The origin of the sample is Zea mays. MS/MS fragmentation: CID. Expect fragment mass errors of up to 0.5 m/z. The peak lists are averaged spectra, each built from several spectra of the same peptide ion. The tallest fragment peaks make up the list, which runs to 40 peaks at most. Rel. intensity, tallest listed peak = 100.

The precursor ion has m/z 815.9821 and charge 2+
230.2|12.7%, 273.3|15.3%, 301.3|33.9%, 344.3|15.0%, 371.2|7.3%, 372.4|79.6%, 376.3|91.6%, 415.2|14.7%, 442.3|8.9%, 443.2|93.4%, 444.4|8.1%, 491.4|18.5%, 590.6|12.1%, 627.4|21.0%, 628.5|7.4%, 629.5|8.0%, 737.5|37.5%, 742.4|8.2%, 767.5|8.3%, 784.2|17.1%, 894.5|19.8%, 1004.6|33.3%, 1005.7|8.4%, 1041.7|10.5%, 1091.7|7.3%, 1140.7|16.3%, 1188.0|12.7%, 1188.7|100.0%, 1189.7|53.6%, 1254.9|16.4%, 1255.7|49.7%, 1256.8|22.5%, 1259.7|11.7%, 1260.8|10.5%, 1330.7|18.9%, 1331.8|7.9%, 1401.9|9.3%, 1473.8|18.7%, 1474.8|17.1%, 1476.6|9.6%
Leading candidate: [TMT6plex]-AAAPSPAVFVDK[TMT6plex]
Assignment confidence: high, 99%
Competing matches: none in contention
Modified residues: a TMT 6/10/11-plex tag on the N-terminus and a TMT 6/10/11-plex tag on K12
Order not shown by the fragments: P6-V8
Annotation: [(1188.7, "y9"), (443.2, "b3"), (376.3, "y1"), (372.4, "b2"), (1189.7, "y9 iso1"), (1255.7, "b11"), (737.5, "y4"), (301.3, "b1"), (1004.6, "y7"), (1256.8, "b11 iso1"), (627.4, "b5"), (894.5, "b8"), (1330.7, "y11"), (491.4, "y2"), (1140.7, "b10"), (273.3, "a1"), (344.3, "a2"), (415.2, "a3"), (590.6, "y3"), (1259.7, "y10"), (1041.7, "b9"), (1260.8, "y10 iso1"), (1005.7, "y7 iso1"), (767.5, "a7"), (444.4, "b3 iso1"), (1331.8, "y11 iso1"), (628.5, "b5 iso1"), (1091.7, "y8")]